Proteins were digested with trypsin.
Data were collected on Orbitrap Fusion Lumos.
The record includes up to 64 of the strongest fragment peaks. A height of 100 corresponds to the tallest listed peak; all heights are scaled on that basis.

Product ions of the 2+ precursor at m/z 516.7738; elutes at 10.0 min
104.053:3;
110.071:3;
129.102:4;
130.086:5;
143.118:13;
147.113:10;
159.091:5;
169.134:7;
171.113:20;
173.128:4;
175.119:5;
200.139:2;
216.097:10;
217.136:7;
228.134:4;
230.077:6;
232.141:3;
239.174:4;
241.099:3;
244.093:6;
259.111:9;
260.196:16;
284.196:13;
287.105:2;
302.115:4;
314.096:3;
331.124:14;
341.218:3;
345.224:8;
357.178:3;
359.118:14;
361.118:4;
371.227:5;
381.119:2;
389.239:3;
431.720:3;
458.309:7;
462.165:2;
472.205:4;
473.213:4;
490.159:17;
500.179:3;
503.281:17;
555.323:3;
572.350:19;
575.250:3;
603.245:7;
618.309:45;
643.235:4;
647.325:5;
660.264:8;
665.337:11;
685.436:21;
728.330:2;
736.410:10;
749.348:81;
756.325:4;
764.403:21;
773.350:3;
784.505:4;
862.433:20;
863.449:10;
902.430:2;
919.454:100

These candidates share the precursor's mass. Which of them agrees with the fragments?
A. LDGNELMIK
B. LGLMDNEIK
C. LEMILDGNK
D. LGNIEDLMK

Option B: LGLMDNEIK. The b and y ion matches total 4 for A, 12 for B, 2 for C and 5 for D.

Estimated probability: 99%
Fragment ions: immonium M at 104.05, y1-18 at 129.10, y1-17 at 130.09, a2 at 143.12, y1 at 147.11, b2 at 171.11, internal NE-28 at 216.10, internal DN at 230.08, internal NE at 244.09, y2 at 260.20, b3 at 284.20, internal NEI at 357.18, internal DNE at 359.12, internal MDN at 361.12, y3-18 at 371.23, y3 at 389.24, y7(2+) at 431.72, internal DNEI at 472.21, internal MDNE at 490.16, y4 at 503.28, y5 at 618.31, y6 at 749.35, b7-17 at 756.33, b7 at 773.35, y7 at 862.43, y8-17 at 902.43, y8 at 919.45